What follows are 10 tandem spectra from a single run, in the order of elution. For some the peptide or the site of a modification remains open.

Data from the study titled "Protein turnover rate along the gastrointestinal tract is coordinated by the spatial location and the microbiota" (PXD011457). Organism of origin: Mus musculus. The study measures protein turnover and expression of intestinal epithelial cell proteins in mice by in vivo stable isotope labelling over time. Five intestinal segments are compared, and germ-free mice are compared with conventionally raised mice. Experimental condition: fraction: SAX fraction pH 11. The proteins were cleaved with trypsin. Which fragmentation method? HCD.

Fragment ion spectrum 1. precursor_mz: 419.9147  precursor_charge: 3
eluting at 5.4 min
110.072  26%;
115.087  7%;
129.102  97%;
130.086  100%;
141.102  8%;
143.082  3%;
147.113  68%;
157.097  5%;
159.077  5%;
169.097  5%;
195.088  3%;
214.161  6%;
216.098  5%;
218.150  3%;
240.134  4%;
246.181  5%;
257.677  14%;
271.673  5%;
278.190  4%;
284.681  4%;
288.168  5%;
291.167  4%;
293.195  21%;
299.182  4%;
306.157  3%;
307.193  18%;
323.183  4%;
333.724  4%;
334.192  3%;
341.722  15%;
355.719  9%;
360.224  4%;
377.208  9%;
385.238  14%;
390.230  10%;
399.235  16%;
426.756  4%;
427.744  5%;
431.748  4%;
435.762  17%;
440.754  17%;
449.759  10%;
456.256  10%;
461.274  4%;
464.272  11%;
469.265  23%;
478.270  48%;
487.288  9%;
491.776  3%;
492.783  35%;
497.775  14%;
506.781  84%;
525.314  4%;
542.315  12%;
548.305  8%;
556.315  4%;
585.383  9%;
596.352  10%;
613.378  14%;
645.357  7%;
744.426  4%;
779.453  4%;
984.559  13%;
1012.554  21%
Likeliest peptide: AARK(+28.03)SAPSTGGVK (moderate, 80%) / AAR(+28.03)KSAPSTGGVK (very low, 5%)
The doubt is over which residue is modified.
Peak labels, taking the likeliest candidate: 147.113 y1; 246.181 y2; 360.224 y4; 461.274 y5; 548.305 y6; 645.357 y7; 323.183 y7(2+); 143.082 b2; 299.182 b3; 271.673 b5(2+); 613.378 b6; 307.193 b6(2+); 355.719 b7(2+); 399.235 b8(2+); 449.759 b9(2+); 478.270 b10(2+); 1012.554 b11; 506.781 b11(2+); 556.315 b12(2+); 129.102 y1-H2O; 130.086 y1-NH3; 525.314 b5-NH3; 596.352 b6-NH3; 779.453 b8-H2O; 390.230 b8-H2O(2+); 440.754 b9-H2O(2+); 469.265 b10-H2O(2+); 497.775 b11-H2O(2+); 115.087 a2; 585.383 a6; 984.559 a11; 141.102 AP-CO internal; 157.097 GV internal; 159.077 SA internal; 169.097 AP internal; 216.098 TGG internal

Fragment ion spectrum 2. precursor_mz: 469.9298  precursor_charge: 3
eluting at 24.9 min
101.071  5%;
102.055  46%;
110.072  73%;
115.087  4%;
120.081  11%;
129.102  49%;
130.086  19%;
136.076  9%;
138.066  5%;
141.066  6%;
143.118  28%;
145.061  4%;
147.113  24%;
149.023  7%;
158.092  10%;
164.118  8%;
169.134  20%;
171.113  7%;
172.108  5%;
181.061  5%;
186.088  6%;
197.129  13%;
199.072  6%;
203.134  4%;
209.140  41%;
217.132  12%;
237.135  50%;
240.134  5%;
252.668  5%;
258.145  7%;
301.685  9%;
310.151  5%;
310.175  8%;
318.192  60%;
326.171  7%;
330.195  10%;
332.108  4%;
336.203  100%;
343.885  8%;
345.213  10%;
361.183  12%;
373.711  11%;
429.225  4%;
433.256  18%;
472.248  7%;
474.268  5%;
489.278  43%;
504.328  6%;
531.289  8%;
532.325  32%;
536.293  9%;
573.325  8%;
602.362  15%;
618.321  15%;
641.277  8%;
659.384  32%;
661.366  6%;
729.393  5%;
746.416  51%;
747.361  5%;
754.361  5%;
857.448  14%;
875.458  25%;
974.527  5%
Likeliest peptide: HVVPVESGLGREK as its M+1 isotope (very high, 99%)
PTMs: none
Calculated monoisotopic mass: 1405.7678 Da
From protein: Apoptotic protease-activating factor 1 (Apaf1, O88879)
Protein positions: 278-290
Peak labels: 147.113 y1; 489.278 y4; 602.362 y5; 301.685 y5(2+); 659.384 y6; 330.195 y6(2+); 746.416 y7; 373.711 y7(2+); 875.458 y8; 974.527 y9; 536.293 y10(2+); 237.135 b2; 336.203 b3; 433.256 b4; 217.132 b4(2+); 532.325 b5; 661.366 b6; 129.102 y1-H2O; 130.086 y1-NH3; 258.145 y2-H2O; 472.248 y4-NH3; 729.393 y7-NH3; 857.448 y8-H2O; 429.225 y8-H2O(2+); 318.192 b3-H2O; 209.140 a2; 504.328 a5; 143.118 GL-CO internal; 145.061 SG internal; 169.134 VP-CO internal; 171.113 GL internal; 197.129 VP internal; 326.171 PVE internal; 102.055 imm(E); 110.072 imm(H)

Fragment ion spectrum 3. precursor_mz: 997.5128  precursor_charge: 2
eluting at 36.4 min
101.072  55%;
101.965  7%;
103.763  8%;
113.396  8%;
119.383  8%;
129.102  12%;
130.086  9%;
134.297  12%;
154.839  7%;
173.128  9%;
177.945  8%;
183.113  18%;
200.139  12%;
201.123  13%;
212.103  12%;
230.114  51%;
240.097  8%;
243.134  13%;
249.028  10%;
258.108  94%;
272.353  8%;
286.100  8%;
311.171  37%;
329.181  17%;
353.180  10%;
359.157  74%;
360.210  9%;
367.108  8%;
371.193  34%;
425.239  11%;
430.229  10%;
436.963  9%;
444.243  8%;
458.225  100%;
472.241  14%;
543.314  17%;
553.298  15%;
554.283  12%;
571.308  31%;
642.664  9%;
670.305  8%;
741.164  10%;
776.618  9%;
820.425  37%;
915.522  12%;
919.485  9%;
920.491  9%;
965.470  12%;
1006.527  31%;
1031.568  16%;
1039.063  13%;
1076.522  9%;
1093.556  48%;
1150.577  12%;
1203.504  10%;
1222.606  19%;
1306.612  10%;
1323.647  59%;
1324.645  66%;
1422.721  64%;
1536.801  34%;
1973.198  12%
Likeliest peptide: VTQEIVTESSVSSRQSQK as its M+1 isotope (very high, 99%)
PTMs: none
Calculated monoisotopic mass: 1992.0124 Da
Peak labels: 820.425 y7; 919.485 y8; 1006.527 y9; 1093.556 y10; 1222.606 y11; 1323.647 y12; 1422.721 y13; 201.123 b2; 329.181 b3; 458.225 b4; 571.308 b5; 129.102 y1-H2O; 130.086 y1-NH3; 1076.522 y10-NH3; 1306.612 y12-NH3; 183.113 b2-H2O; 311.171 b3-H2O; 553.298 b5-H2O; 554.283 b5-NH3; 173.128 a2; 430.229 a4; 543.314 a5; 212.103 TQ-H2O internal; 230.114 TQ internal; 240.097 QE-H2O internal; 243.134 EI internal; 258.108 QE internal; 353.180 QEI-H2O internal; 359.157 TQE internal; 371.193 QEI internal; 472.241 TQEI internal; 101.072 imm(Q); 920.491 y8 13C; 1324.645 y12 13C

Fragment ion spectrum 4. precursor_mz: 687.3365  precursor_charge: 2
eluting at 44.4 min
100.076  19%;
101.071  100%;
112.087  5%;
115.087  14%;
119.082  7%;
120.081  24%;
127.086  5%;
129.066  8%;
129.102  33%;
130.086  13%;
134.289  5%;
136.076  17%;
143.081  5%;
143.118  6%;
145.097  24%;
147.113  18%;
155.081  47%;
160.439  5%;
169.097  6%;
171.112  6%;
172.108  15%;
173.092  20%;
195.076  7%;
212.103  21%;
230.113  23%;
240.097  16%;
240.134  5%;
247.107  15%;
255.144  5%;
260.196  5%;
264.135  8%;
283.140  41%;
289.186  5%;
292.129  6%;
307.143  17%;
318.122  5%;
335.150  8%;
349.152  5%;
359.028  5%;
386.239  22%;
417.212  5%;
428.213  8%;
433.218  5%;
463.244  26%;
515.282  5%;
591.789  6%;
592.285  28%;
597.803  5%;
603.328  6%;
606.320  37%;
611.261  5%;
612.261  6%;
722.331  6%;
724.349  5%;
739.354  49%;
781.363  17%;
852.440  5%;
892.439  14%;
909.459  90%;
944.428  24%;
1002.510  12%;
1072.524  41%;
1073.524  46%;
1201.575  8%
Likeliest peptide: ATQYGIFERC(+57.02)K as its M+1 isotope (very high, 99%)
PTMs: carbamidomethylation on C10
Calculated monoisotopic mass: 1371.6605 Da
From protein: Palmitoyltransferase ZDHHC13 (Zdhhc13, Q9CWU2)
Protein positions: 56-66
Peak labels: 147.113 y1; 307.143 y2; 463.244 y3; 592.285 y4; 739.354 y5; 852.440 y6; 909.459 y7; 1072.524 y8; 173.092 b2; 129.102 y1-H2O; 130.086 y1-NH3; 722.331 y5-NH3; 892.439 y7-NH3; 591.789 y9-H2O(2+); 155.081 b2-H2O; 283.140 b3-H2O; 145.097 a2; 143.118 GI-CO internal; 171.112 GI internal; 212.103 TQ-H2O internal; 230.113 TQ internal; 264.135 QY-CO internal; 292.129 QY internal; 349.152 QYG internal; 433.218 FER internal; 101.071 imm(Q); 112.087 imm(R-NH3); 120.081 imm(F); 136.076 imm(Y); 1073.524 y8 13C

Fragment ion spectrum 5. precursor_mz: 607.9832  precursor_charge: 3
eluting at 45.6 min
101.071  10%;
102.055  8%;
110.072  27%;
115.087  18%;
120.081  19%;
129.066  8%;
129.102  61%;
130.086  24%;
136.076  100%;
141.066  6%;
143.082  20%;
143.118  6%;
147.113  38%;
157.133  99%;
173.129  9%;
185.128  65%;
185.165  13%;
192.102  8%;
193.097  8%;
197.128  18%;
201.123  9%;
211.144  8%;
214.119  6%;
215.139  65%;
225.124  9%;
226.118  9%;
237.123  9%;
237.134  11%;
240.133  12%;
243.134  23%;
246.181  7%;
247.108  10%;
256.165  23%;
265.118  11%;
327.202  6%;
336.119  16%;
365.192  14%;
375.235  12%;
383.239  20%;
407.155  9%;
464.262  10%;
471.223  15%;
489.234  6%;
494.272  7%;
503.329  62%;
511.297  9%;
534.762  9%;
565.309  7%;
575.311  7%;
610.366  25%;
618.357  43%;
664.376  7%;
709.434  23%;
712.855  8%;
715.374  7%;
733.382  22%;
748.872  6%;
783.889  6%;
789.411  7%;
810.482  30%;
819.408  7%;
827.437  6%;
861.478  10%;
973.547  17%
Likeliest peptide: AVDPMRAAYLDDLRSK as its M+1 isotope (moderate, 80%)
Peak labels: 147.113 y1; 503.329 y4; 618.357 y5; 733.382 y6; 129.102 y1-H2O; 130.086 y1-NH3; 715.374 y6-H2O; 143.118 a2; 136.076 imm(Y)

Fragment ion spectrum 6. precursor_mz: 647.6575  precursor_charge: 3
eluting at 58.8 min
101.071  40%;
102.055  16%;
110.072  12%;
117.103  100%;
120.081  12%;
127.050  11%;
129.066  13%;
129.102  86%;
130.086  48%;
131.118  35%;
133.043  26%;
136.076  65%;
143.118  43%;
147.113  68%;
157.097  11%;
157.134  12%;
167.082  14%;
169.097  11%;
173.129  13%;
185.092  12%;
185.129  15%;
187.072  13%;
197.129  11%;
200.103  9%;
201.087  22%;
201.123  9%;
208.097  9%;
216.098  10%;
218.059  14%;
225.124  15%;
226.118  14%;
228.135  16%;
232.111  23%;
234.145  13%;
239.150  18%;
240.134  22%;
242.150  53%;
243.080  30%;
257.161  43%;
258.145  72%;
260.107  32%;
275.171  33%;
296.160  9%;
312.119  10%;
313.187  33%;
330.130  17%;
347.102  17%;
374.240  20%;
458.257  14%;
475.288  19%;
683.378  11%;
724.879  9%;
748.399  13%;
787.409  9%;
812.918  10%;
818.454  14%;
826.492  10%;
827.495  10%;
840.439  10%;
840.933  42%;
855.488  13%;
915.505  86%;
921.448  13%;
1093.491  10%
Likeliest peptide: VC(+57.02)GEEGSRVYSQLTVQK as its M+1 isotope (high, 90%)
PTMs: carbamidomethylation on C2
Calculated monoisotopic mass: 1938.9469 Da
From protein: Epidermal growth factor receptor kinase substrate 8-like protein 2 (Eps8l2, Q99K30)
Protein positions: 672-688
Peak labels: 147.113 y1; 275.171 y2; 374.240 y3; 475.288 y4; 683.378 y12(2+); 840.933 y15(2+); 260.107 b2; 129.102 y1-H2O; 130.086 y1-NH3; 257.161 y2-H2O; 258.145 y2-NH3; 458.257 y4-NH3; 232.111 a2; 347.102 C(+57.02)GE internal; 101.071 imm(Q); 102.055 imm(E); 133.043 imm(C(cam)); 136.076 imm(Y)

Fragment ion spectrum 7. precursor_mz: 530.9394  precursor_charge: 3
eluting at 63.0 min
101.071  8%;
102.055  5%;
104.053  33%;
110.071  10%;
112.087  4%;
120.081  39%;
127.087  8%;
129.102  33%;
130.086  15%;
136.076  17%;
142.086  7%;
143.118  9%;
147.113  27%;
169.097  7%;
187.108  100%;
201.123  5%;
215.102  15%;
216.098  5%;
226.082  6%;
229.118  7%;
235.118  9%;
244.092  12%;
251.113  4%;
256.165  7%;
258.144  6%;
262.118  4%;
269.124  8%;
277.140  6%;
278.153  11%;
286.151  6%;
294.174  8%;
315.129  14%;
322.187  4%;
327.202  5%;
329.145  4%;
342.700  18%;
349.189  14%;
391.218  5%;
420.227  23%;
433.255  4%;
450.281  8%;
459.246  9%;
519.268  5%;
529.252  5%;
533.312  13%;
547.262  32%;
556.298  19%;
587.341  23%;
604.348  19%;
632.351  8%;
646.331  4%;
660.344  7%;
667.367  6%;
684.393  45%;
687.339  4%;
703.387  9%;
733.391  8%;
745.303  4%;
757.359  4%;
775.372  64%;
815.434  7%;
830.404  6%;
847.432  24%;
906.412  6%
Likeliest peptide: ERFNIDMPHRFK as its M+1 isotope (very high, 99%)
PTMs: none
Calculated monoisotopic mass: 1588.7933 Da
From protein: Protein kinase C delta type (Prkcd, P28867)
Protein positions: 223-234
Peak labels: 147.113 y1; 450.281 y3; 587.341 y4; 294.174 y4(2+); 684.393 y5; 342.700 y5(2+); 815.434 y6; 286.151 b2; 547.262 b4; 660.344 b5; 775.372 b6; 906.412 b7; 129.102 y1-H2O; 130.086 y1-NH3; 433.255 y3-NH3; 667.367 y5-NH3; 269.124 b2-NH3; 529.252 b4-H2O; 757.359 b6-H2O; 102.055 a1; 519.268 a4; 632.351 a5; 201.123 ID-CO internal; 229.118 ID internal; 235.118 PH internal; 262.118 FN internal; 391.218 PHR internal; 104.053 imm(M); 110.071 imm(H); 112.087 imm(R-NH3); 120.081 imm(F)

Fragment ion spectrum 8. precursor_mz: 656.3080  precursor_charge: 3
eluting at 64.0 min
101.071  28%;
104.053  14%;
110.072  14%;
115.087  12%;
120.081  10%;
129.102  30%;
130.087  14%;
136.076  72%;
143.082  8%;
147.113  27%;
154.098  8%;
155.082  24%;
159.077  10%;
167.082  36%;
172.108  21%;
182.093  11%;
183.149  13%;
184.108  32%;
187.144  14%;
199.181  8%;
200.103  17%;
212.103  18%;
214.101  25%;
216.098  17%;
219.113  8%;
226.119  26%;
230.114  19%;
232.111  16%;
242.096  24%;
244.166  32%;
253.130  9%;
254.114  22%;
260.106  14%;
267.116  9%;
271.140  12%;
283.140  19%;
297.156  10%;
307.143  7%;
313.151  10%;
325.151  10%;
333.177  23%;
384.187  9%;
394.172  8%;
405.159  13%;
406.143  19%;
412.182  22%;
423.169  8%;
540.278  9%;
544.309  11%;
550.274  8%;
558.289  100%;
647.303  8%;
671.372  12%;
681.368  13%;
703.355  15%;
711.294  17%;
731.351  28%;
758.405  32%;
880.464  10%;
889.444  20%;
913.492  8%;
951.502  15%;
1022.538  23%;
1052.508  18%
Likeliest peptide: ISRDAGMPIQGQPC(+57.02)FC(+57.02)K as its M+2 isotope (very low, 35%) / ISRDAGMPIQ(+0.98)GQPC(+57.02)FC(+57.02)K as its M+1 isotope (very low, 25%) / ISRDAGMPIQGQ(+0.98)PC(+57.02)FC(+57.02)K as its M+1 isotope (very low, 10%)
The extra dalton could be deamidation or an isotope peak.
Peak labels, taking the likeliest candidate: 147.113 y1; 307.143 y2; 711.294 y5; 731.351 b7; 129.102 y1-H2O; 130.087 y1-NH3; 1052.508 b10-NH3; 703.355 a7; 101.071 imm(Q); 104.053 imm(M); 120.081 imm(F)

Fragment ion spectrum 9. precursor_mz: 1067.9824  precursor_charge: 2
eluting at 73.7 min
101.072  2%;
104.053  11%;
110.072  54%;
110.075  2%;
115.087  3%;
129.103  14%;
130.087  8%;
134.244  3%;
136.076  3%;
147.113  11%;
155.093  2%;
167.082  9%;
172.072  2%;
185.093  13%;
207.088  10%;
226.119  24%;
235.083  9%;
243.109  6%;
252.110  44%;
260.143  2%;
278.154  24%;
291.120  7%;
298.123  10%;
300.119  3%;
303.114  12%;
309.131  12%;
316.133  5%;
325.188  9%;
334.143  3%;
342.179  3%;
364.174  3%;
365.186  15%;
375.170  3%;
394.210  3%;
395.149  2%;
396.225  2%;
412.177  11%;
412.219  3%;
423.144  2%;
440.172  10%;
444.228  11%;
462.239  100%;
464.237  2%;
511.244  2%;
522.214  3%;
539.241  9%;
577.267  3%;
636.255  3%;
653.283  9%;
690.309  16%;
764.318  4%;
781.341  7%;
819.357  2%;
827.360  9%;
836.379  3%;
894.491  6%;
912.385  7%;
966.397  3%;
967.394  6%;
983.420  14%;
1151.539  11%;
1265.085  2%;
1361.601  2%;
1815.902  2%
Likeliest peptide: HNGMVNQMAPQVSYDPSMK as its M+1 isotope (very high, 98%)
PTMs: none
Calculated monoisotopic mass: 2132.9442 Da
From protein: Sucrase-isomaltase, intestinal (Mgam, A0A571BF69)
Protein positions: 2680-2698
Peak labels: 147.113 y1; 278.154 y2; 365.186 y3; 462.239 y4; 577.267 y5; 827.360 y7; 1151.539 y10; 252.110 b2; 309.131 b3; 440.172 b4; 539.241 b5; 653.283 b6; 781.341 b7; 912.385 b8; 983.420 b9; 129.103 y1-H2O; 130.087 y1-NH3; 260.143 y2-H2O; 444.228 y4-H2O; 235.083 b2-NH3; 291.120 b3-H2O; 423.144 b4-NH3; 522.214 b5-NH3; 636.255 b6-NH3; 764.318 b7-NH3; 966.397 b9-NH3; 412.177 a4; 511.244 a5; 167.082 PS-H2O internal; 172.072 NG internal; 185.093 PS internal; 226.119 PQ internal; 243.109 NQ internal; 298.123 PSM-H2O internal; 300.119 DPS internal; 303.114 NGM internal; 316.133 PSM internal; 325.188 PQV internal; 342.179 VNQ internal; 396.225 APQV internal; 412.219 PQVS internal; 690.309 PQVSYD internal; 101.072 imm(Q); 104.053 imm(M); 110.072 imm(H); 136.076 imm(Y); 967.394 b9-NH3 13C

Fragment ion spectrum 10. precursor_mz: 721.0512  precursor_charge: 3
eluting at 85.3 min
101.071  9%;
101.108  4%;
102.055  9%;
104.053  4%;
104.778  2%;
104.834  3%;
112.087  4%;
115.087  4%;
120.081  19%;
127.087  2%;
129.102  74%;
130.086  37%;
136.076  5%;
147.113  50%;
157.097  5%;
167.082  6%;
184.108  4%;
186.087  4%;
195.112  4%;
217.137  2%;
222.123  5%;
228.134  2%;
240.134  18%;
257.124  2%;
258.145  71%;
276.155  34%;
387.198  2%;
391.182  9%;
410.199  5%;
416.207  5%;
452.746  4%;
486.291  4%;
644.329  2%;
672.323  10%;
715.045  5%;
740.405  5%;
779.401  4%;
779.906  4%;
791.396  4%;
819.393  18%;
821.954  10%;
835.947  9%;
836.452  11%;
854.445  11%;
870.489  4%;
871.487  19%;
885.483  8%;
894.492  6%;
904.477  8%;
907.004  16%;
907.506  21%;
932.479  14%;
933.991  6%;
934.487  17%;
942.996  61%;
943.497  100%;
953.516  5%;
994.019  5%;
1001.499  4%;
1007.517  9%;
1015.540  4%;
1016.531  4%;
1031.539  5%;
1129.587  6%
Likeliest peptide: QMRQGAFLVNAARGGLVDEK as its M+1 isotope (very high, 99%)
PTMs: none
Calculated monoisotopic mass: 2159.1270 Da
From protein: C-terminal-binding protein 2 (Ctbp2, P56546)
Protein positions: 260-279
Peak labels: 147.113 y1; 276.155 y2; 391.182 y3; 1129.587 y11; 1016.531 y19(2+); 416.207 b3; 672.323 b6; 819.393 b7; 410.199 b7(2+); 932.479 b8; 1031.539 b9; 644.329 b12(2+); 779.401 b15(2+); 835.947 b16(2+); 885.483 b17(2+); 942.996 b18(2+); 1007.517 b19(2+); 129.102 y1-H2O; 130.086 y1-NH3; 258.145 y2-H2O; 933.991 b18-H2O(2+); 934.487 b18-NH3(2+); 101.071 a1; 791.396 a7; 904.477 a8; 715.045 p-NH3(3+); 186.087 QG internal; 228.134 GGL internal; 257.124 QGA internal; 101.108 imm(K); 102.055 imm(E); 104.053 imm(M); 112.087 imm(R-NH3); 120.081 imm(F); 779.906 b15(2+) 13C; 836.452 b16(2+) 13C; 943.497 b18(2+) 13C